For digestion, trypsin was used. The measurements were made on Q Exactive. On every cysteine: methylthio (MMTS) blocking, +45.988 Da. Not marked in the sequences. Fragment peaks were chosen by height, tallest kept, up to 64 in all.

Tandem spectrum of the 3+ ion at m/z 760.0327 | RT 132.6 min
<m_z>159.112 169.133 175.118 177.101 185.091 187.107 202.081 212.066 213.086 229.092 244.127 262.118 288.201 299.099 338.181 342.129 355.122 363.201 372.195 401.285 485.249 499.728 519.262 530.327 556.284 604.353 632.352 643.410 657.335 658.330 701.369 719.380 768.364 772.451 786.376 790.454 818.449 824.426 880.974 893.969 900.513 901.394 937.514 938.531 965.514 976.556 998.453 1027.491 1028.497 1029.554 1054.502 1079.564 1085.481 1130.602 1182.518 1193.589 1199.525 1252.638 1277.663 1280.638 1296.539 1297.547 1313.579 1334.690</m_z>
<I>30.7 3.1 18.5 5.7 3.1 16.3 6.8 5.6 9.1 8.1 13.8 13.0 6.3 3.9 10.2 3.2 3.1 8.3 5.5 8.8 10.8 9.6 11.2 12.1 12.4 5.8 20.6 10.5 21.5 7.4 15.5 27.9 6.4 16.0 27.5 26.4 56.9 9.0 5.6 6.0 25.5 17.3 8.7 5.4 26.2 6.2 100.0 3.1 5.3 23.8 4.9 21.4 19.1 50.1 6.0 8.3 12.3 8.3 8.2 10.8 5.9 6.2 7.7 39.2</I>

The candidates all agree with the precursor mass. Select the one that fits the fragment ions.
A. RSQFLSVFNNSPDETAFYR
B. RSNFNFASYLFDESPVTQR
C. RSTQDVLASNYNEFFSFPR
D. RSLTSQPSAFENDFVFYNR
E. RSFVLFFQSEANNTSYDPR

Choice A, RSQFLSVFNNSPDETAFYR. Matched b and y fragment ions: 21 for A, 1 for B, 1 for C, 1 for D and 1 for E.

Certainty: very strong
What each peak is: {"159.112": "int SV-CO", "175.118": "y(1)", "185.091": "int SP", "187.107": "int SV", "202.081": "int NS", "213.086": "int PD", "229.092": "int NN", "262.118": "int FN", "338.181": "y(2)", "342.129": "int PDE", "372.195": "b(3)", "485.249": "y(3)", "499.728": "y(8)²⁺", "519.262": "b(4)", "556.284": "y(4)", "604.353": "a(5)", "632.352": "b(5)", "657.335": "y(5)", "701.369": "b(6)-H2O", "719.380": "b(6)", "768.364": "y(6)-H2O", "786.376": "y(6)", "790.454": "a(7)", "818.449": "b(7)", "901.394": "y(7)", "965.514": "b(8)", "998.453": "y(8)", "1079.564": "b(9)", "1085.481": "y(9)", "1182.518": "y(10)-NH3", "1193.589": "b(10)", "1199.525": "y(10)", "1252.638": "a(11)", "1280.638": "b(11)", "1296.539": "y(11)-NH3", "1297.547": "y(11)-NH3 isotope", "1313.579": "y(11)"}